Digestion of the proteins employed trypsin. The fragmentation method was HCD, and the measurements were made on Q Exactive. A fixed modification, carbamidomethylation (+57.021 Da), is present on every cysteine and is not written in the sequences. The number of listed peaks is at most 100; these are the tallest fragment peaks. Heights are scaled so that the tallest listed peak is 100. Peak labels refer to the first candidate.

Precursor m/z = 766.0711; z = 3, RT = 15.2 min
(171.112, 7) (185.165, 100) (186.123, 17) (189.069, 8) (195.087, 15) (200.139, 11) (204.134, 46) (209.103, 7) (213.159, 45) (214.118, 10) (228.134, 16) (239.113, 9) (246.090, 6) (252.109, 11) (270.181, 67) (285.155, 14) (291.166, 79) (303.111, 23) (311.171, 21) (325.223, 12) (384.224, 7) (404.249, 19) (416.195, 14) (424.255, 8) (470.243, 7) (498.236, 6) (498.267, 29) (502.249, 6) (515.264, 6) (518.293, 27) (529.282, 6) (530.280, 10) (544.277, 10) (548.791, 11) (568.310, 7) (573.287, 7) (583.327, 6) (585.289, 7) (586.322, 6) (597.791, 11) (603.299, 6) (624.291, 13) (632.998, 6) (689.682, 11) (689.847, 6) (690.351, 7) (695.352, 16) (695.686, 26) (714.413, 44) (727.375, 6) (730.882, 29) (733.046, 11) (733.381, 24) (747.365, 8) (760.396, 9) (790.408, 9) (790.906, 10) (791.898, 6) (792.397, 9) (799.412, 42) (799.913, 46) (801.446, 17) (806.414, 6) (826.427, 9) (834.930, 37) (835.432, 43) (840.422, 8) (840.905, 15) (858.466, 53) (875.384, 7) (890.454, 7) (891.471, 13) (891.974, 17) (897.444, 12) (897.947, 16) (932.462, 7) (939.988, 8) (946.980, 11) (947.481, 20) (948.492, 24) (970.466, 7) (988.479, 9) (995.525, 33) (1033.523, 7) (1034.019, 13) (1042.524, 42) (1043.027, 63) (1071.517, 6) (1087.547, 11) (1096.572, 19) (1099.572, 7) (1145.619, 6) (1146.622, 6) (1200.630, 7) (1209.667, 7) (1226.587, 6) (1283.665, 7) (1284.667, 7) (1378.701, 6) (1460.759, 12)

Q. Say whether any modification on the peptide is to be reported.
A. No, there is none to report.

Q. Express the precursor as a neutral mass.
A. 2295.191 Da; that is (m/z − 1.00728) times 3.

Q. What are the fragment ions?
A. [(204.134, "y2 +GK"), (291.166, "y3 +S"), (404.249, "y4 +I"), (518.293, "y5 +N"), (714.413, "y7 +PV"), (801.446, "y8 +S"), (858.466, "y9 +G"), (995.525, "y10 +H"), (498.267, "y10(2+)"), (1096.572, "y11 +T"), (548.791, "y11(2+)"), (1209.667, "y12 +L"), (1460.759, "y15 +GGH"), (730.882, "y15(2+)"), (799.412, "y16(2+) +H"), (834.930, "y17(2+) +A"), (891.471, "y18(2+) +L"), (948.492, "y19(2+) +N"), (1042.524, "y21(2+) +GM"), (695.352, "y21(3+)"), (733.046, "y22(3+) +L"), (213.159, "b2 +VL"), (270.181, "b3 +G"), (515.264, "b5 +MN"), (1087.547, "b11"), (544.277, "b11(2+)"), (1200.630, "b12 +L"), (791.898, "b16(2+)"), (840.422, "b17(2+) +P"), (946.980, "b19(2+) +VN"), (186.123, "y2-18"), (790.408, "y16-18(2+)"), (790.906, "y16-17(2+)"), (939.988, "y19-17(2+)"), (1033.523, "y21-18(2+)"), (1034.019, "y21-17(2+)"), (498.236, "b5-17"), (1283.665, "b13-18"), (185.165, "a2"), (760.396, "precursor-17(3+)"), (171.112, "int. LG"), (189.069, "int. GM"), (195.087, "int. HG"), (200.139, "int. NL-28"), (209.103, "int. AH"), (214.118, "int. VN"), (228.134, "int. NL"), (239.113, "int. TH"), (246.090, "int. MN"), (252.109, "int. HGG"), (303.111, "int. GMN"), (311.171, "int. PVN"), (416.195, "int. LGMN"), (424.255, "int. PVNI"), (568.310, "int. PVNISG"), (695.686, "y21(3+) 13C"), (733.381, "y22(3+) 13C"), (792.397, "b16(2+) 13C"), (799.913, "y16(2+) 13C"), (835.432, "y17(2+) 13C"), (891.974, "y18(2+) 13C"), (947.481, "b19(2+) 13C"), (1043.027, "y21(2+) 13C"), (1284.667, "b13-18 13C")]

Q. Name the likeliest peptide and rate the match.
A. VLGMNLAHGGHLTHGSPVNISGK
Certainty: almost certain
Close rivals: none found